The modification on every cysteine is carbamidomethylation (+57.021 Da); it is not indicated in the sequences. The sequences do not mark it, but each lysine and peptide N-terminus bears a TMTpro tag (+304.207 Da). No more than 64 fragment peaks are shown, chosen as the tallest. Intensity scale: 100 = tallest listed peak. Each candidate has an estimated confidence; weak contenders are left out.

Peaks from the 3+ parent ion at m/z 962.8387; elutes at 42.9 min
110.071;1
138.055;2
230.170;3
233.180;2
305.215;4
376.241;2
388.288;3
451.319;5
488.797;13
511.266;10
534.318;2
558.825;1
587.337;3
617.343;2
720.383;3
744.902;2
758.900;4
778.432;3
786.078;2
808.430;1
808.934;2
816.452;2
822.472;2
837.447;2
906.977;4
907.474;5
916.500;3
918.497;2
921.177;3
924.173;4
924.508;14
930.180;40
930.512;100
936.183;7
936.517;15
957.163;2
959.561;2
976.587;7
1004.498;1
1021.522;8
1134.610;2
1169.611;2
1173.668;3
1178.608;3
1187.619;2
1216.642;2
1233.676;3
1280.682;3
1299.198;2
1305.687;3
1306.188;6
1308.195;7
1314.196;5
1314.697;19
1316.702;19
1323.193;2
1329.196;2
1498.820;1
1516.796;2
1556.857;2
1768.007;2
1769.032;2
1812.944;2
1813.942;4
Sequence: SAASREDLVGPEVGAS[Phospho]PQSGRK (secure, 99%)
Modified residues: phosphorylation on S16
Formula: C106[13C]14H203N32[15N]4O43P
Calculated mass: 2885.4893 Da
Matched intensity: 62%
Protein: Ras-specific guanine nucleotide-releasing factor RalGPS2 (RALGPS2, Q86X27)
Observed mass: 2885.494 Da
Order not shown by the fragments: S1-A3, S4-D7, G10-E12, G14-S16, S19-R21
Annotated peaks: 305.215 tag ion, 376.241 y4++, 451.319 y1, 488.797 y6++, 511.266 b7++, 534.318 b3, 558.825 y8-H3PO4++, 587.337 y9-H3PO4++, 617.343 b9++, 758.900 b12++, 778.432 y13-H3PO4++, 808.430 b13++, 808.934 b13++ M+1, 906.977 b16-H3PO4++, 907.474 b16-H3PO4++ M+1, 930.180 precursor-H3PO4+++, 930.512 precursor-H3PO4+++ M+1, 957.163 precursor-NH3+++, 959.561 y6-NH3, 976.587 y6, 1004.498 b17++, 1021.522 b7, 1134.610 b8, 1169.611 b21-H3PO4++, 1173.668 y9-H3PO4, 1216.642 b9-NH3, 1233.676 b9, 1498.820 y12-H3PO4, 1516.796 b12, 1768.007 y15-H3PO4, 1812.944 b16-H3PO4, 1813.942 b16-H3PO4 M+1

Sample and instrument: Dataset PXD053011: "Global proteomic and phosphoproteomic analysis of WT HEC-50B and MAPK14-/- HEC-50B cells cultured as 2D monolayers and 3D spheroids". The sample comes from Homo sapiens. Recorded for this sample: strain: HEC-50B; material: cells; time: 12 days culture; extract: phosphopeptides (Fe-NTA enrichment); mixed conditions: wild type and MAPK14 knockout, 2D monolayer and 3D spheroid; fraction: 2. The proteins were cleaved with trypsin. Run on Orbitrap Exploris 480, fragmented with HCD.